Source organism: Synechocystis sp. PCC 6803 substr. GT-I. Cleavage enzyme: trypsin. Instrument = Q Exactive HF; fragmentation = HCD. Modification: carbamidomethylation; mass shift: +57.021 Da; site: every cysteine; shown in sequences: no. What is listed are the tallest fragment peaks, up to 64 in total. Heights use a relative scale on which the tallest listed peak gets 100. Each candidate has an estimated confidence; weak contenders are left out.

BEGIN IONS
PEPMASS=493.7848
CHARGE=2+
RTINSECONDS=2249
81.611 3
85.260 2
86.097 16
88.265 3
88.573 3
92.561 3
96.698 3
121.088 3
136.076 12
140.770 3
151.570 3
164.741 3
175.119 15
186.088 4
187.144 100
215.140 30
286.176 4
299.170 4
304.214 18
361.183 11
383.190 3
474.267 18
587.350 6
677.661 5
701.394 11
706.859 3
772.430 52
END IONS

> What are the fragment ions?
175.119 -> y1 | 361.183 -> y3 | 474.267 -> y4 | 587.350 -> y5 | 701.394 -> y6 | 772.430 -> y7 | 215.140 -> b2 | 286.176 -> b3 | 383.190 -> b4-NH3 | 187.144 -> a2 | 186.088 -> int. AN | 299.170 -> int. IAN | 86.097 -> immonium L/I

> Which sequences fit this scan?
TIANIIADR - 0.99

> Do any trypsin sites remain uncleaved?
None.

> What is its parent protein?
Serine hydroxymethyltransferase (glyA, P77962), residues 381 to 389.

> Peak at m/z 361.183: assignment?
m/z 361.183 corresponds to y3, i.e. the last 3 residues (ADR), charge 1+.

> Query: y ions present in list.
y1, y3, y4, y5, y6 and y7.